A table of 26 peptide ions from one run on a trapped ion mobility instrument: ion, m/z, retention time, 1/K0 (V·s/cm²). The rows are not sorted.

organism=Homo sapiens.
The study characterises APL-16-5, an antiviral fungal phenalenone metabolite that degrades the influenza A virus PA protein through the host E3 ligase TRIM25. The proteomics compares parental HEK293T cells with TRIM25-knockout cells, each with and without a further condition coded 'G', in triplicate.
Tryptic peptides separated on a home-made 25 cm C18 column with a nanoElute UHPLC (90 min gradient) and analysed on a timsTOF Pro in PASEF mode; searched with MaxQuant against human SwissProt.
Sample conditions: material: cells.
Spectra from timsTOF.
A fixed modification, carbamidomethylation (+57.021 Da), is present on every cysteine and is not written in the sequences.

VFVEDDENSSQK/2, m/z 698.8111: 14.4 min, 1/K0 0.969
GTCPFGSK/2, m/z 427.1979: 11.6 min, 1/K0 0.765
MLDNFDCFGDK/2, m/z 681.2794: 47.9 min, 1/K0 0.968
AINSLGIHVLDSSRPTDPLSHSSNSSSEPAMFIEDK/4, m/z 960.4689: 59.4 min, 1/K0 1.029
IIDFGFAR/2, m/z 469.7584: 54.6 min, 1/K0 0.820
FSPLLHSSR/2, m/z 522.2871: 21.6 min, 1/K0 0.892
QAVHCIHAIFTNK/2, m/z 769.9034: 21.4 min, 1/K0 1.074
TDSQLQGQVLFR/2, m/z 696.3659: 42.5 min, 1/K0 0.984
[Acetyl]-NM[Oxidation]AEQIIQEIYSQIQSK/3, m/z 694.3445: 80.6 min, 1/K0 0.934
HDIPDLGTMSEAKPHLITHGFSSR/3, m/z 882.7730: 41.2 min, 1/K0 1.048
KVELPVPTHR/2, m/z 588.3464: 20.6 min, 1/K0 0.910
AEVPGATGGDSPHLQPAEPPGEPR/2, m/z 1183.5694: 30.4 min, 1/K0 1.267
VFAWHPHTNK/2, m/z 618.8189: 15.6 min, 1/K0 0.949
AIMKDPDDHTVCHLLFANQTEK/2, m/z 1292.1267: 41.7 min, 1/K0 1.306
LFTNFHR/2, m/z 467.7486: 20.2 min, 1/K0 0.835
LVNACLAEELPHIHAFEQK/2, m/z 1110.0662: 56.1 min, 1/K0 1.344
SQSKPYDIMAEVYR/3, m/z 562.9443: 46.3 min, 1/K0 0.859
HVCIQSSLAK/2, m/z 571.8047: 14.1 min, 1/K0 0.917
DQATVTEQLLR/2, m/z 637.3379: 42.6 min, 1/K0 0.966
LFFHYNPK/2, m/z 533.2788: 33.1 min, 1/K0 0.913
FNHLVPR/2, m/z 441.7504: 13.6 min, 1/K0 0.826
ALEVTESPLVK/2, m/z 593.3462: 40.3 min, 1/K0 0.936
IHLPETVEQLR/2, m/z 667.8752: 40.4 min, 1/K0 1.014
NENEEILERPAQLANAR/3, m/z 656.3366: 36.6 min, 1/K0 0.892
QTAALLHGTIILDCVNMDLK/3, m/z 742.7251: 70.9 min, 1/K0 0.924
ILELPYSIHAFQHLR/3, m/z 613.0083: 60.5 min, 1/K0 0.895